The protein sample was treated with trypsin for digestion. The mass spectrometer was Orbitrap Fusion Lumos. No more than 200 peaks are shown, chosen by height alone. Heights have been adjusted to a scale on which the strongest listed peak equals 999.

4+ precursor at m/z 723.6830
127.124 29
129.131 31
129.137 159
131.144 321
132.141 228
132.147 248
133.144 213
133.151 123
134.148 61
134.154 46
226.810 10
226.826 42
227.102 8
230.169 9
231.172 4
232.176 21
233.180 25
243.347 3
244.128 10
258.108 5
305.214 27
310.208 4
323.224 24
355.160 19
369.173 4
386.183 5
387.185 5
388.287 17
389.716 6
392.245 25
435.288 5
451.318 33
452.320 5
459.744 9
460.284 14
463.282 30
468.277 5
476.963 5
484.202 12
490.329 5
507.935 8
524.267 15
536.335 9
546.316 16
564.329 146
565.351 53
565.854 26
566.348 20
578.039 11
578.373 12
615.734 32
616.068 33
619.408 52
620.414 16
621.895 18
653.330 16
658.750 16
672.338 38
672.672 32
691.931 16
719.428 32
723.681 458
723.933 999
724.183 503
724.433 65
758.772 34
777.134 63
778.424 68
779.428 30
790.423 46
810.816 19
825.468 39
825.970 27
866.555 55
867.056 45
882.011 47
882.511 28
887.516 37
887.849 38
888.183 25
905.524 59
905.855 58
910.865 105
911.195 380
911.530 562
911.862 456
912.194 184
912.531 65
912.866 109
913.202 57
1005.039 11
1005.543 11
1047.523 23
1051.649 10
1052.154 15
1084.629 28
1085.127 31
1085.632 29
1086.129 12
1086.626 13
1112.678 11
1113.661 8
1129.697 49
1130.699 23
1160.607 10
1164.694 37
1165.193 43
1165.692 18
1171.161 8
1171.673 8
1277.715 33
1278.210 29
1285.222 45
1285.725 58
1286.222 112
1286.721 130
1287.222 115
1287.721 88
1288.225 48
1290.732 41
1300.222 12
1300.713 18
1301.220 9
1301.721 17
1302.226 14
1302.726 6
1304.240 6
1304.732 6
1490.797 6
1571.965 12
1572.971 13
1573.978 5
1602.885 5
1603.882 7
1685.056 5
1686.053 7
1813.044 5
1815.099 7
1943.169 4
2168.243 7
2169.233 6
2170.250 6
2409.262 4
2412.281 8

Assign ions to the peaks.
m/z 127.124: reporter ion
m/z 129.131: reporter ion
m/z 129.137: reporter ion
m/z 131.144: reporter ion
m/z 132.141: reporter ion
m/z 132.147: reporter ion
m/z 133.144: reporter ion
m/z 133.151: reporter ion
m/z 134.148: reporter ion
m/z 134.154: reporter ion
m/z 305.214: whole tag
m/z 310.208: y(3)(2+)
m/z 355.160: PEQ internal
m/z 392.245: b(1)
m/z 435.288: a(2)
m/z 451.318: y(1)
m/z 452.320: y(1) M+1
m/z 460.284: y(6)(2+)
m/z 463.282: b(2)
m/z 484.202: PEQE internal
m/z 536.335: a(3)
m/z 546.316: b(3)-18
m/z 564.329: b(3)
m/z 565.351: y(8)(2+)
m/z 565.854: y(8)(2+) M+1
m/z 578.039: y(11)(3+)
m/z 578.373: y(11)(3+) M+1
m/z 615.734: y(12)(3+)
m/z 616.068: y(12)(3+) M+1
m/z 619.408: y(3)
m/z 620.414: y(3) M+1
m/z 621.895: y(9)(2+)
m/z 658.750: y(13)(3+)
m/z 719.428: precursor-17(4+)
m/z 723.681: precursor(4+)
m/z 723.933: precursor(4+) M+1
m/z 724.183: precursor(4+) M+2
m/z 724.433: precursor(4+) M+3
m/z 790.423: b(5)
m/z 825.468: b(10)(2+)
m/z 825.970: b(10)(2+) M+1
m/z 866.555: y(11)(2+)
m/z 867.056: y(11)(2+) M+1
m/z 882.011: b(11)(2+)
m/z 882.511: b(11)(2+) M+1
m/z 1047.523: b(7)
m/z 1051.649: y(14)(2+)
m/z 1052.154: y(14)(2+) M+1
m/z 1112.678: y(8)-17
m/z 1129.697: y(8)
m/z 1130.699: y(8) M+1
m/z 1160.607: b(8)
m/z 1164.694: y(16)(2+)
m/z 1165.193: y(16)(2+) M+1
m/z 1165.692: y(16)(2+) M+2

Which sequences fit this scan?
[+304.2071]-SATPEQELGK[+304.2071]LPLGSRPAK[+304.2071], probability 99%

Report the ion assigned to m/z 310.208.
That peak, m/z 310.208, is y(3)(2+): the last 3 residues (PAK), charge 2+.

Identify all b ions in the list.
b1, b2, b3, b5, b7, b8, b10 and b11.

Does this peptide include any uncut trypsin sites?
The chain stayed uncut after K10, which makes 1.

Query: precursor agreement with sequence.
With a calculated m/z of 723.6838, the error comes to -1.1 ppm.